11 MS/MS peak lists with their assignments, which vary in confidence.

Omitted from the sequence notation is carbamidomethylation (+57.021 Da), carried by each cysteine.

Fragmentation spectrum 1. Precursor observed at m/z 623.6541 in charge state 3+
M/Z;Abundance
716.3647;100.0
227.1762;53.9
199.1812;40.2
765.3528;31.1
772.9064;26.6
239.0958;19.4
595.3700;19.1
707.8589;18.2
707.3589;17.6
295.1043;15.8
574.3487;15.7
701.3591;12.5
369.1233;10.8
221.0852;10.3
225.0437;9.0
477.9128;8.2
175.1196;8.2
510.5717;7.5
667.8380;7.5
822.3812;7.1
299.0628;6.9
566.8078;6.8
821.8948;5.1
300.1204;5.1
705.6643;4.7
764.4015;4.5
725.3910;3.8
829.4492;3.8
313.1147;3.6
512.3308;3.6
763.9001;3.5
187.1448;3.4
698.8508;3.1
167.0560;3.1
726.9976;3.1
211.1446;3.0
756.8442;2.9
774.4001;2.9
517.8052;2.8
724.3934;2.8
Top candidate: no peptide assigned
Observed mass: 1867.940 Da

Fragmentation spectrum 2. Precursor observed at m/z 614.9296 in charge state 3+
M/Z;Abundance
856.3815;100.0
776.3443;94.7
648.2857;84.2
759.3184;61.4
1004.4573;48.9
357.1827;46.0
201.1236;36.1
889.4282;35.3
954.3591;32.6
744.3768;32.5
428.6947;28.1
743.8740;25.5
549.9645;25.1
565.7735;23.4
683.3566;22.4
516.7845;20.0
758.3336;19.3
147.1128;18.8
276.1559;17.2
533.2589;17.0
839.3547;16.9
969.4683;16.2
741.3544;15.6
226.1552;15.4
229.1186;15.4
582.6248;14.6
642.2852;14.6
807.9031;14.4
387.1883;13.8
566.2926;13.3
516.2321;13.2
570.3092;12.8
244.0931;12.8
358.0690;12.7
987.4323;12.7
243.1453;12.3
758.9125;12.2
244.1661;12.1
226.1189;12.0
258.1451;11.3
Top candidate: NKS[Phospho]NESVDIQDQEEK, 60%; else NKSNES[Phospho]VDIQDQEEK, 40%
Positional isomers that this scan does not fully resolve.
Observed mass: 1841.767 Da
Matched peaks under the best match:
ion	m/z
y1 +K	147.1128
y2 +E	276.1559
y4 +QE	533.2589
y5 +D	648.2857
y6 +Q	776.3443
y7 +I	889.4282
y8 +D	1004.4573
b2 +NK	243.1453
b8	954.3591
y2-H2O	258.1451
y3-H2O	387.1883
y4-NH3	516.2321
y6-H2O	758.3336
y6-NH3	759.3184
y8-NH3	987.4323
b2-NH3	226.1189
b6-H3PO4	642.2852
b7-H3PO4	741.3544
b8-H3PO4	856.3815
b8-H3PO4(2+)	428.6947
b9-H3PO4	969.4683
internal DI-CO	201.1236
internal DI	229.1186
internal NE	244.0931
internal DIQ	357.1827

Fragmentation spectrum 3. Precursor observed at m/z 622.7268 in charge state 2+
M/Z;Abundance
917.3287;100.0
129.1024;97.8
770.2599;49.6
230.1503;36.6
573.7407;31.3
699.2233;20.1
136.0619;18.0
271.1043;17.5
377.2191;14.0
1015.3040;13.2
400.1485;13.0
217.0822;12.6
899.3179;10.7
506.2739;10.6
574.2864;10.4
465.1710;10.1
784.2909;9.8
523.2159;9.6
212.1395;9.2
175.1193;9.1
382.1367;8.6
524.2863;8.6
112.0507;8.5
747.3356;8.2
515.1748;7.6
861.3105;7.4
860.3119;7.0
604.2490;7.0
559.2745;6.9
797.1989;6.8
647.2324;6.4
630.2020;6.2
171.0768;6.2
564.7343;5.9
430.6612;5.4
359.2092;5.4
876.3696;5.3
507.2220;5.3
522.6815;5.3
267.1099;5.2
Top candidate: no peptide assigned
Observed mass: 1243.439 Da

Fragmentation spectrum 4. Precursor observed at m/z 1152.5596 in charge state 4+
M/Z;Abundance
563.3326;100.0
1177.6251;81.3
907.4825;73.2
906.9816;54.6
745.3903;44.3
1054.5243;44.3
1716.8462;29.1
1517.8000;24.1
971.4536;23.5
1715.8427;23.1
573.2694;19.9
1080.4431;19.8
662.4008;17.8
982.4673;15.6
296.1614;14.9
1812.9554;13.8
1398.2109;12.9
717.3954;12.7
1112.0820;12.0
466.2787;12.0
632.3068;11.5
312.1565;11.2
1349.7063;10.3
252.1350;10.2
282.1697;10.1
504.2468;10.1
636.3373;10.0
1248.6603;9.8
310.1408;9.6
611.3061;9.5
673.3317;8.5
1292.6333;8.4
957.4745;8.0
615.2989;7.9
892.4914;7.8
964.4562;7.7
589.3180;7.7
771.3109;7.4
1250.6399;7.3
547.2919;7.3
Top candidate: no confident match
Observed mass: 4606.209 Da

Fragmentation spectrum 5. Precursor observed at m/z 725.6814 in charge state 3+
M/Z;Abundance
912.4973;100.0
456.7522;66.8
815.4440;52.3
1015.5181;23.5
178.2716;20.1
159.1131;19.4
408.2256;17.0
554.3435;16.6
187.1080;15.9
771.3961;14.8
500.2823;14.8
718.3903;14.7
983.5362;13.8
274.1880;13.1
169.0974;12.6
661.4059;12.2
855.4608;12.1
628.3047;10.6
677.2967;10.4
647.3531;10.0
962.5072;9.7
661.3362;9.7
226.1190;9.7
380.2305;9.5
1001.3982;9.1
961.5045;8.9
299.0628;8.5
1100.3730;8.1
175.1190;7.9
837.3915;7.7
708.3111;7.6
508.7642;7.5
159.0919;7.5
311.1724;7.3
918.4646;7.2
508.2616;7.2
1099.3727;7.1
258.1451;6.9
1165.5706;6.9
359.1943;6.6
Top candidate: none found
Observed mass: 2174.022 Da

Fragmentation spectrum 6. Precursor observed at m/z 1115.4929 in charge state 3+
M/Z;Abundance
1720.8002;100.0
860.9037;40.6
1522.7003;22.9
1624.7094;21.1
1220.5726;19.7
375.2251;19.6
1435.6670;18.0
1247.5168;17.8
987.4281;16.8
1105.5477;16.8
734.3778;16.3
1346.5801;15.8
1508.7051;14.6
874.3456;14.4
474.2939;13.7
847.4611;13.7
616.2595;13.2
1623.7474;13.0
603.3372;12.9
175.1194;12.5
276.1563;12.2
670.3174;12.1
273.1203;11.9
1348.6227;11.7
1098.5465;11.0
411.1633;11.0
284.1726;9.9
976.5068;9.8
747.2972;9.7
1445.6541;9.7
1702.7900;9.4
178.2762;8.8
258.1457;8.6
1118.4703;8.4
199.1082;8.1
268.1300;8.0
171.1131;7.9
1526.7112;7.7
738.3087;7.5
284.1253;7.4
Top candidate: SGAGSS[Phospho]PETKEQNSALPTSSQDEELMEVVEK, 60%; else SGAGSSPETKEQNS[Phospho]ALPTSSQDEELMEVVEK, 20%; else SGAGS[Phospho]SPETKEQNSALPTSSQDEELMEVVEK, 10%; else SGAGSSPET[Phospho]KEQNSALPTSSQDEELMEVVEK, 5%
Positional isomers that this scan does not fully resolve.
Observed mass: 3343.457 Da
Matched peaks under the best match:
ion	m/z
y2 +EK	276.1563
y3 +V	375.2251
y4 +V	474.2939
y5 +E	603.3372
y6 +M	734.3778
y7 +L	847.4611
y8 +E	976.5068
y9 +E	1105.5477
y10 +D	1220.5726
y11 +Q	1348.6227
y12 +S	1435.6670
y13 +S	1522.7003
y14 +T	1623.7474
y15 +P	1720.8002
y15(2+)	860.9037
b4	273.1203
y2-H2O	258.1457
y15-H2O	1702.7900
b15-H2O(2+)	747.2972
b16-H3PO4	1526.7112
internal PT-CO	171.1131
internal PT	199.1082
internal PTSSQD	616.2595

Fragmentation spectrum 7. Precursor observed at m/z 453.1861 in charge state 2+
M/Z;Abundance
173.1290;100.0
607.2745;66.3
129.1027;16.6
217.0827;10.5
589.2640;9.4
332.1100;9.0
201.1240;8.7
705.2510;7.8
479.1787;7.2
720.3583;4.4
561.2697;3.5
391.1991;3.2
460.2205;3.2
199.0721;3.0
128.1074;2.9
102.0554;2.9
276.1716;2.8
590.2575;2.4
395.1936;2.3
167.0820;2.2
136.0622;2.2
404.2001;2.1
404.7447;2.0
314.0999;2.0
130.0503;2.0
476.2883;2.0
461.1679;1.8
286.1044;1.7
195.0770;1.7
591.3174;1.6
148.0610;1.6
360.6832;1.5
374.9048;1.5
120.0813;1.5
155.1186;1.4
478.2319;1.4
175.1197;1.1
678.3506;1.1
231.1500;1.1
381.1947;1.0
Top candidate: unassigned
Observed mass: 904.358 Da

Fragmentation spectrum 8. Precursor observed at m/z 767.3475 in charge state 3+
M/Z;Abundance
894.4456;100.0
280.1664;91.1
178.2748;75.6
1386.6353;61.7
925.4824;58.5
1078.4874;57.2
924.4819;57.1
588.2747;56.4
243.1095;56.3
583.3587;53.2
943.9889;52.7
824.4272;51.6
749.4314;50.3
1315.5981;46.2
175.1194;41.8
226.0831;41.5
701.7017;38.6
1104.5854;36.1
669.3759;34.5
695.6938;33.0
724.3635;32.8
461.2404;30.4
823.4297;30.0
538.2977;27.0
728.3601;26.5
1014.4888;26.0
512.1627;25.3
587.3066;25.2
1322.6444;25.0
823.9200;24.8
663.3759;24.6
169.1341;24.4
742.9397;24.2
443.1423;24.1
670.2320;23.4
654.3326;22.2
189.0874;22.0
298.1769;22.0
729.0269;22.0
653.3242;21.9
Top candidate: unknown
Observed mass: 2299.021 Da

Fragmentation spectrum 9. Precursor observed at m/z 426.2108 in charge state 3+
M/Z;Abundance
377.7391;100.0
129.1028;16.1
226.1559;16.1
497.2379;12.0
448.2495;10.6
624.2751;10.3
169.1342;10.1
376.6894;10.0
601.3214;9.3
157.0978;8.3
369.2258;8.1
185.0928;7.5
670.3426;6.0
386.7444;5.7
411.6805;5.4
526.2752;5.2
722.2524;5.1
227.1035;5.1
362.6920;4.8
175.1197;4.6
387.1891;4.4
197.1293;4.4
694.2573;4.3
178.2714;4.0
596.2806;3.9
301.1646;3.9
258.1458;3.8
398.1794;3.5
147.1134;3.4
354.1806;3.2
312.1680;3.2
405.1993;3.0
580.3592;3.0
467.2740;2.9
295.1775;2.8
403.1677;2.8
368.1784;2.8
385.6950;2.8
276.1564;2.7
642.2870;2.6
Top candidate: no peptide assigned
Observed mass: 1275.611 Da

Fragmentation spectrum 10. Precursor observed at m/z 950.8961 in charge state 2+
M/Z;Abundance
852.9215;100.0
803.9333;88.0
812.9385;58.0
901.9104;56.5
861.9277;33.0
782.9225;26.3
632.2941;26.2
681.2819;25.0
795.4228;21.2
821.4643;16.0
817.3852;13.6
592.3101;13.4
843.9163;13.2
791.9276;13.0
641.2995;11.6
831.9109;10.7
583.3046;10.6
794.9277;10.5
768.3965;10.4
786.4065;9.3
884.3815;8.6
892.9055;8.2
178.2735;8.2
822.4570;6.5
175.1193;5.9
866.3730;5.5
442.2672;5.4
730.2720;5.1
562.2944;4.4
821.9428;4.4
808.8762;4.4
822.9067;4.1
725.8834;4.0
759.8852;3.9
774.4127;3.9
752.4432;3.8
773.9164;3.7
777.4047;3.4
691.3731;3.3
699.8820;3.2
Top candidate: no confident match
Observed mass: 1899.778 Da

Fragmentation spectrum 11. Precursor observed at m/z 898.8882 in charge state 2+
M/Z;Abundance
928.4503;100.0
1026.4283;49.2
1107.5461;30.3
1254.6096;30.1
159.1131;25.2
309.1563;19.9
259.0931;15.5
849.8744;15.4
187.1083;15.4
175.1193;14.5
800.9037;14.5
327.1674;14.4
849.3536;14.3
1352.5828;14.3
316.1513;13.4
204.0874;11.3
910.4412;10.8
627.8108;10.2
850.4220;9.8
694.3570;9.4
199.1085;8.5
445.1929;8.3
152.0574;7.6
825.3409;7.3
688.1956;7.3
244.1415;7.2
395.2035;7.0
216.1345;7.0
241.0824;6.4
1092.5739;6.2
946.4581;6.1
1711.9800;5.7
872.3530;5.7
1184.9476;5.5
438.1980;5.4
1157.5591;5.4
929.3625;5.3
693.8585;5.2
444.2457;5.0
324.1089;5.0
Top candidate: SVEEPTQPGGTGLSDS[Phospho]R, 90%; else SVEEPTQPGGTGLS[Phospho]DSR, 5%
Positional isomers that this scan does not fully resolve.
Chemical formula: C69H114N21O33P
Error: -0.4 ppm
Observed mass: 1795.762 Da
Matched peaks under the best match:
ion	m/z
y1 +R	175.1193
y8	872.3530
y10 +PG	1026.4283
y13 +PTQ	1352.5828
b2 +SV	187.1083
b3 +E	316.1513
b4 +E	445.1929
y2-H3PO4	244.1415
y2-H2O	324.1089
y10-H3PO4	928.4503
y12-H3PO4	1157.5591
y13-H3PO4	1254.6096
y13-H3PO4(2+)	627.8108
a2	159.1131
internal PT	199.1085
internal EE-H2O	241.0824
internal EE	259.0931
internal PTQ-H2O	309.1563
internal PTQ	327.1674

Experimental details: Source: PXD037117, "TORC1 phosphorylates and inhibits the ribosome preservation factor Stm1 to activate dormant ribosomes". The study's record names Saccharomyces cerevisiae and Homo sapiens. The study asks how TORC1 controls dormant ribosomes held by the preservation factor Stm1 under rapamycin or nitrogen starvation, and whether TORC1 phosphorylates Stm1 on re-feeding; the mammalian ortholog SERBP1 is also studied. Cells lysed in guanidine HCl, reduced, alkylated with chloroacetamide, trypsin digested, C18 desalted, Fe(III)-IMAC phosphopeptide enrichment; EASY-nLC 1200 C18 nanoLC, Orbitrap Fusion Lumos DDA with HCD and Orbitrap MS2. Analysis was carried out on Orbitrap Fusion Lumos.